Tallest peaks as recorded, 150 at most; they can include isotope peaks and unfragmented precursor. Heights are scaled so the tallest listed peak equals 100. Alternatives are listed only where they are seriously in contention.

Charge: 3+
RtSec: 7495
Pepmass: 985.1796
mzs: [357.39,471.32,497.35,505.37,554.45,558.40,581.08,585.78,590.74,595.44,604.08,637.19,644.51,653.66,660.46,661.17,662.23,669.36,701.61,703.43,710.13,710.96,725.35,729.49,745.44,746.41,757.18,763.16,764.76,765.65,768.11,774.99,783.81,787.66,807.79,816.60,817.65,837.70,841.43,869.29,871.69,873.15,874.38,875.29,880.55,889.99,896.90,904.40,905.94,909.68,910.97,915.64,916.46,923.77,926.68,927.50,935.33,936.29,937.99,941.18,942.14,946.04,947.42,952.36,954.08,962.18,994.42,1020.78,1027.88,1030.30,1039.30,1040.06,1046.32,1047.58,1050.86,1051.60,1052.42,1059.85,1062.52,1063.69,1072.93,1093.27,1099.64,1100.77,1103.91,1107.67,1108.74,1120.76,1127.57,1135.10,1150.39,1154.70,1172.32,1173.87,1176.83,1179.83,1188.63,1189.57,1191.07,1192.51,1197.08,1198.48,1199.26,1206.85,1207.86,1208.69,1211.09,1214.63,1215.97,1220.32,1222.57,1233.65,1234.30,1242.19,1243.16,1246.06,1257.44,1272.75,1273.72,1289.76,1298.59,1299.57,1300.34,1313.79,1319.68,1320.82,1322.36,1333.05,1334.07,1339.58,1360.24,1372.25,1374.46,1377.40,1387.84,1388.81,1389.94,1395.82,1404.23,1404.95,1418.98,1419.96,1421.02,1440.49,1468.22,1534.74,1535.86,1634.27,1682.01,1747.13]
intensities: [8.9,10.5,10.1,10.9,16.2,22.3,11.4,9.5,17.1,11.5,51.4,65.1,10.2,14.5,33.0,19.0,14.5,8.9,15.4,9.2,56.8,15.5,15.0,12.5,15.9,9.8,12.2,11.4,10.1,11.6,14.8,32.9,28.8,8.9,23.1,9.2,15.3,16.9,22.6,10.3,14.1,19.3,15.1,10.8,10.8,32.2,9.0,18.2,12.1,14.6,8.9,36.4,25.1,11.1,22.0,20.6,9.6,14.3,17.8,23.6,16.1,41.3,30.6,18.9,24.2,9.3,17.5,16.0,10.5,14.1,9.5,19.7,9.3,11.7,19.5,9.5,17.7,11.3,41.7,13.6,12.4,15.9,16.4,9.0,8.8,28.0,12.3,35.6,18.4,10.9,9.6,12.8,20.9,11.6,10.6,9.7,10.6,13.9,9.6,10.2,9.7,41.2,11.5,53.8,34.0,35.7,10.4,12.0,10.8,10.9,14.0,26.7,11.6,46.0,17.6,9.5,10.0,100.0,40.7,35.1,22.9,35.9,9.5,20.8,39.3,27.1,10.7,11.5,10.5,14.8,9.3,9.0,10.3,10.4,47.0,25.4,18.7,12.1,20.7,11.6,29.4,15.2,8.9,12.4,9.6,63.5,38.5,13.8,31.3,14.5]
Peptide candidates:
* HLLNSELDQ(deam)GVLVFDPIFDLESNPLK - 30%
* HLLN(deam)SELDQGVLVFDPIFDLESNPLK - 20%
* HLLNSELDQGVLVFDPIFDLESNPLK at M+1 - 5%
Fragment annotation for the leading candidate: 1272.75 = y11; 637.19 = y11++; 1534.74 = y13; 1387.84 = y12; 1242.19 = b22++; 1062.52 = y9; 1198.48 = b21++; 1273.72 = y11 isotope; 1535.86 = y13 isotope; 915.64 = y8; 1299.57 = b23++; 774.99 = b14-H2O++; 889.99 = b16++; 1682.01 = b15; 1388.81 = y12 isotope; 916.46 = y8 isotope; 558.40 = y5; 1404.23 = b25++; 661.17 = b12++; 952.36 = y17++; 817.65 = y14++; 768.11 = y13++; 1747.13 = y15; 1063.69 = y9 isotope; 923.77 = y16++; 471.32 = y4; 1051.60 = b9; 357.39 = y3

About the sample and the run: The study's record names Mesomycoplasma hyopneumoniae 232 and Mycoplasma feriruminatoris. Recorded for this sample: strain: 232; material: cells; medium: Hayflick medium without glucose with 0.5% sodium pyruvate; time: 48 h growth. The proteins were cleaved with trypsin. These are CID spectra acquired on LTQ Orbitrap Velos. Low-resolution MS/MS; allow 0.5 m/z on fragment masses.